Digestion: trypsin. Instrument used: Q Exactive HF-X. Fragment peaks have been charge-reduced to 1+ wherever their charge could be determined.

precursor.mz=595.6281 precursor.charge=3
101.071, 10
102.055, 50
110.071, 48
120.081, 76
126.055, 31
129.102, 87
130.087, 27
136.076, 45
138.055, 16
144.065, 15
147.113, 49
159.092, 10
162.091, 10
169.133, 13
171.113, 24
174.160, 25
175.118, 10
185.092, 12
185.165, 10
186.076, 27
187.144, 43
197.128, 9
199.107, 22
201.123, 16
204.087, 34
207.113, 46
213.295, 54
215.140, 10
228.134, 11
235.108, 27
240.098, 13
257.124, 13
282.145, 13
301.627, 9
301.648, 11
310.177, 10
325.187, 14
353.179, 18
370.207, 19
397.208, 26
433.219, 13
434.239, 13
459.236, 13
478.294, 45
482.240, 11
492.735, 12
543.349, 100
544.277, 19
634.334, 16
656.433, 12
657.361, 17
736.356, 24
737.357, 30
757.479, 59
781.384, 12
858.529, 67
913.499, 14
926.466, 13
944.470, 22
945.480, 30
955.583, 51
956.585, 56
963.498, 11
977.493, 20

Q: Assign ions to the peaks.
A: 129.102: y1-H2O, 120.081: Imm-F, 102.055: Imm-E, 147.113: y1, 136.076: Imm-Y, 130.087: y1-NH3, 397.208: y3, 199.107: y3^2, 944.470: y8, 370.207: b3, 544.277: y4, 353.179: b3-NH3, 657.361: y5, 240.098: b2-NH3, 926.466: y8-H2O, 257.124: b2, 101.071: a1, 310.177: y2

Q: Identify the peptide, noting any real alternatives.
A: QQIVNEEGTELFSYK
Assignment confidence: confident, 99%
Also possible: -

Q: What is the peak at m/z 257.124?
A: The annotation at m/z 257.124 is b2, which stands for the first 2 residues (QQ), charge 1+.

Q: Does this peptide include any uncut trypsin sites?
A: There are none.

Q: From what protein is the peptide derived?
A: Protein NDNF (ndnf, Q6GNK9), residues 115 to 129 (not unique: other genes encoding it, 2).